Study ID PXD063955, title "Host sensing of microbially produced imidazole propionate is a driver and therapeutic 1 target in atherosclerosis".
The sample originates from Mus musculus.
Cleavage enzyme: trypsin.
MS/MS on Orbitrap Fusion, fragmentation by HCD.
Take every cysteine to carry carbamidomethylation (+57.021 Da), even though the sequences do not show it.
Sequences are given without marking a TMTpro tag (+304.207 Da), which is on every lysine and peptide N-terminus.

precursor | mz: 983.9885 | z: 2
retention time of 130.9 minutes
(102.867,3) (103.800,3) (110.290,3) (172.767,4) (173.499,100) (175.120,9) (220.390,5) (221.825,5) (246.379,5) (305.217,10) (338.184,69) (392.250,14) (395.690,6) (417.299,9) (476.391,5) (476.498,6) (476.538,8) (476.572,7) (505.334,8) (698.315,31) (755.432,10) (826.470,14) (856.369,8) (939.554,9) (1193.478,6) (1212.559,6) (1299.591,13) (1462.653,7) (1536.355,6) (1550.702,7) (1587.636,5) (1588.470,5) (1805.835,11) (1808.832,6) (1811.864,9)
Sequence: SLYSAIQSDTSGDYR 99%
Formula: C78[13C]7H132N20[15N]2O31 | Precursor mass error: +1.0 ppm | Explained intensity: 46% | Cleavages seen: 9 of 14 | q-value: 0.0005 | Protein: Annexin A3 (Anxa3, O35639) | Residues: 298-312 | Organism: Mus musculus | Neutral mass: 1965.962 Da | Specificity: one end was not made by the enzyme | Order taken from the database: Q7-D9, T10-D13
Assigned peaks:
175.120 y1
305.217 whole tag
338.184 y2
392.250 b1
505.334 b2
698.315 y6
755.432 b4
826.470 b5
939.554 b6
1212.559 y11
1299.591 y12
1462.653 y13